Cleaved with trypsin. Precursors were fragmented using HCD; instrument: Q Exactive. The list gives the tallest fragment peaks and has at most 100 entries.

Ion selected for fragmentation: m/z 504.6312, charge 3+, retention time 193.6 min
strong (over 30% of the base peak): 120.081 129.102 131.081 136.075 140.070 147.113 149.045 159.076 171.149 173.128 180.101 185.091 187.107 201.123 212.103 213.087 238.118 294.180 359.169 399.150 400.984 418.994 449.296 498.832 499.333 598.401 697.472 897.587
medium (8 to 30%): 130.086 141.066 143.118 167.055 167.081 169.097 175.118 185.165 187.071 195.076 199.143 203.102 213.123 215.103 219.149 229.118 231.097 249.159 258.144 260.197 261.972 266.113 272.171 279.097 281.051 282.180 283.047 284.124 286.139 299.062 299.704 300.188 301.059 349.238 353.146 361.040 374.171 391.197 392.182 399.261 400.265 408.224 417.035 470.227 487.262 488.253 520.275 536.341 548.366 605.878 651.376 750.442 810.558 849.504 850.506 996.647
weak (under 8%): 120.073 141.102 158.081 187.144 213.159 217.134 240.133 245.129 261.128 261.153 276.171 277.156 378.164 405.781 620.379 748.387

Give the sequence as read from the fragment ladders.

Precursor record: m/z 504.6312 | charge 3+ | neutral mass 1510.872 Da.

The y-ion series, read from the C-terminus, with a start of 19.018 (water plus a proton):
y1 175.118: +156.100 = R
y2 272.171: +97.053 = P
y3 400.265: +128.094 = K
y4 499.333: +99.068 = V
y5 598.401: +99.068 = V
y6 697.472: +99.071 = V
y7 810.558: +113.086 = L/I
y8 897.587: +87.029 = S
y9 996.647: +99.060 = V
What remains between the final y ion and the whole peptide (MH+)? 515.23 = a gap that this step does not resolve

That gives [515.23]VSLVVVKPR; these steps do not settle the rest. Mass does not tell L from I, so L stands for either.

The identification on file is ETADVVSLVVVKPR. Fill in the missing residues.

515.23 Da is ETADV, whose residues add up to 515.223.
Whole peptide: calculated 1510.872 Da, measured 1510.872.

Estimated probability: 99%
Marked peaks: {"y5": 598.401, "y4": 499.333, "y6": 697.472, "y9++": 498.832, "y8++": 449.296, "b4-H2O": 399.150, "y8": 897.587, "b2-H2O": 213.087, "y6++": 349.238, "y3": 400.265, "y2": 272.171, "y1": 175.118, "internal VSL-H2O": 282.180, "internal VSL": 300.188, "internal VVSL": 399.261, "a2": 203.102, "y10++": 548.366, "y5++": 299.704, "b3-H2O": 284.124, "y9": 996.647, "b2": 231.097, "internal ADV": 286.139, "y7": 810.558, "y11++": 605.878, "y7++": 405.781}